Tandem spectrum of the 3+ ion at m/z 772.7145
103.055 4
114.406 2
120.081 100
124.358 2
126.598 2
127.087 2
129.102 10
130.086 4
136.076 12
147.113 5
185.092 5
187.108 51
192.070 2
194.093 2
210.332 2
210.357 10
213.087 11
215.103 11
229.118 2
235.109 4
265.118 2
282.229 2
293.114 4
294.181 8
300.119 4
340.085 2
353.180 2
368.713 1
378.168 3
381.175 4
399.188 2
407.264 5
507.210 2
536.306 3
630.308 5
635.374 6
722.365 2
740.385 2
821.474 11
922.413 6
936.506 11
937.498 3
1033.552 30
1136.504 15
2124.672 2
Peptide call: DVYEKGESLDFPDSVVELFK
Confidence: 99%
Formula: C106H158N22O36
Calculated monoisotopic mass: 2315.1209 Da
Error: +0.3 ppm
Bonds covered: 12 of 19
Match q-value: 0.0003
Protein: Pyruvate carboxylase (pyc, Q9KWU4)
Position in protein: 898-917
Organism: Bacillus subtilis
Annotated peaks: {"120.081": "immonium F", "129.102": "y1-H2O", "130.086": "y1-NH3", "136.076": "immonium Y", "147.113": "y1", "185.092": "internal PD-CO", "187.108": "a2", "213.087": "internal PD", "215.103": "b2", "229.118": "internal LD", "265.118": "internal YE-CO", "293.114": "internal YE", "294.181": "y2", "300.119": "internal PDS", "378.168": "b3", "399.188": "internal PDSV", "407.264": "y3", "507.210": "b4", "536.306": "y4", "635.374": "y5", "821.474": "y7", "936.506": "y8", "1033.552": "y9", "1136.504": "b10"}

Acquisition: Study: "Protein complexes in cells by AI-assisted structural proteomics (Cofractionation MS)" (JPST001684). The sample is from Bacillus subtilis subsp. subtilis str. 168. The proteins were cleaved with trypsin. The mass spectrometer was Q Exactive.